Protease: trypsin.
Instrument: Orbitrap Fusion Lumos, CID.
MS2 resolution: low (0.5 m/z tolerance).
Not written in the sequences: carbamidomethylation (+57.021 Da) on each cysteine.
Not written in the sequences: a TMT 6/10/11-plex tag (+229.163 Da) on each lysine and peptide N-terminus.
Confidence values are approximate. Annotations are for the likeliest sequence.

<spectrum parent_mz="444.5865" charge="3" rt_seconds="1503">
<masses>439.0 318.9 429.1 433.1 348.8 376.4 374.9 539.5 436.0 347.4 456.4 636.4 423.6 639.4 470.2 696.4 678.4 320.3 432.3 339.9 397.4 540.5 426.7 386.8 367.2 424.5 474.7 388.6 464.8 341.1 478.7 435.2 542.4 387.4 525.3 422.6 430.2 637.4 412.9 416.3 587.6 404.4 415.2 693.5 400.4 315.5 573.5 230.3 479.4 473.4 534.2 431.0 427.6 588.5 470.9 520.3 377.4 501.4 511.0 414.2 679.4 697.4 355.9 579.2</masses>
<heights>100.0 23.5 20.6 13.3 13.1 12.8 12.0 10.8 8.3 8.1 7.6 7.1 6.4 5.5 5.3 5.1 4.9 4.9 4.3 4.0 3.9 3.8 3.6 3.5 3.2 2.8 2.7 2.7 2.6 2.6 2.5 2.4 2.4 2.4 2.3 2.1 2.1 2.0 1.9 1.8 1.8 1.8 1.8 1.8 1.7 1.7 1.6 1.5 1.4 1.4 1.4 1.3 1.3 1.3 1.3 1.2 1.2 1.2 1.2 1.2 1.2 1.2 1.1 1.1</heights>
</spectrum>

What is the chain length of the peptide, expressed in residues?
It has 8 residues.

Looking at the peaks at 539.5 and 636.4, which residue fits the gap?
A gap of 96.9 fits proline (P), residue mass 97.1.

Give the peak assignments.
318.9 (y3++); 320.3 (b4++); 347.4 (y4++); 348.8 (b5++); 367.2 (b1+); 376.4 (y1+); 377.4 (y1+ 13C); 397.4 (b6++); 433.1 (y6++); 439.0 (precursor-H2O+++); 525.3 (b3+); 539.5 (y2+); 540.5 (y2+ 13C); 636.4 (y3+); 637.4 (y3+ 13C); 639.4 (b4+); 678.4 (b5-H2O+); 679.4 (b5-H2O+ 13C); 696.4 (b5+); 697.4 (b5+ 13C)

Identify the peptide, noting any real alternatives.
HTGNGPYK
Confidence: high